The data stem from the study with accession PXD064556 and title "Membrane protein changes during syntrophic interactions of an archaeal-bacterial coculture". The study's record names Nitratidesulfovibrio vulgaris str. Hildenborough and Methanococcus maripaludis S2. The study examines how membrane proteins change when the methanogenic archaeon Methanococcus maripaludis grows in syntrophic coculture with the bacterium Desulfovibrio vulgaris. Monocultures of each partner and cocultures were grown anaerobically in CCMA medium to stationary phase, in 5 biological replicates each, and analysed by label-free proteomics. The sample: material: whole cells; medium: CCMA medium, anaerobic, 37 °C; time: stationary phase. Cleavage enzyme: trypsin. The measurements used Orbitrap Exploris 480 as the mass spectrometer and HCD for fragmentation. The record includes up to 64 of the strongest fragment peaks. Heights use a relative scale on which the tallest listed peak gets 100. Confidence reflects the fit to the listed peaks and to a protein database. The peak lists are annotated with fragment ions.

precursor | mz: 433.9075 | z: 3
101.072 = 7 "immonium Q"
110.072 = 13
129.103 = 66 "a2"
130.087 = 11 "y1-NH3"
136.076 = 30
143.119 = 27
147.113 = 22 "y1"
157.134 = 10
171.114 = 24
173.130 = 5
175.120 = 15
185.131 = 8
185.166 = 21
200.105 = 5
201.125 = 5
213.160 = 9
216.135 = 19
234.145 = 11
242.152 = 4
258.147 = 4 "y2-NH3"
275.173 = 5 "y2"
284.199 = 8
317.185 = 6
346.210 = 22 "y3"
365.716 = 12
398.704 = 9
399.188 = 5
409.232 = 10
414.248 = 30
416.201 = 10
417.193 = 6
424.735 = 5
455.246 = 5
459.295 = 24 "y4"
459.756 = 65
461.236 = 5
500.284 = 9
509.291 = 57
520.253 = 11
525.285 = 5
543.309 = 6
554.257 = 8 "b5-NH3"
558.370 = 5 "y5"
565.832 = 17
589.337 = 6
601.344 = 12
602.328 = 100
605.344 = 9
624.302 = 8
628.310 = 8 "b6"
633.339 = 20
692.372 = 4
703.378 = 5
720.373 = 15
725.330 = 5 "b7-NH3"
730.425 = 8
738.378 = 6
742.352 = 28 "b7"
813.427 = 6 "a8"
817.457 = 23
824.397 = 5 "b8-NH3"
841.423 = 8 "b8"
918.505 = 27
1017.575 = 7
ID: GVREEGNVIAQK
How sure: high
Mods: none | Mass error: +4.9 ppm | Backbone bonds with an ion: 6 of 11 | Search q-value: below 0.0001 | Protein: Hydrogenase expression/formation protein (hypD, Q6M0I1) | Protein positions: 248-259 | Neutral mass: 1298.701 Da | Order not fixed by the main ion series: G1-G6
Probable second peptide in the scan: VAIVTSKPQTTR, charge 3, m/z 434.26; its peaks: b2 171.11, y1 175.12, b3 284.20, y5 602.33, y6 730.43, y7 817.46, y8 918.51, y9 1017.58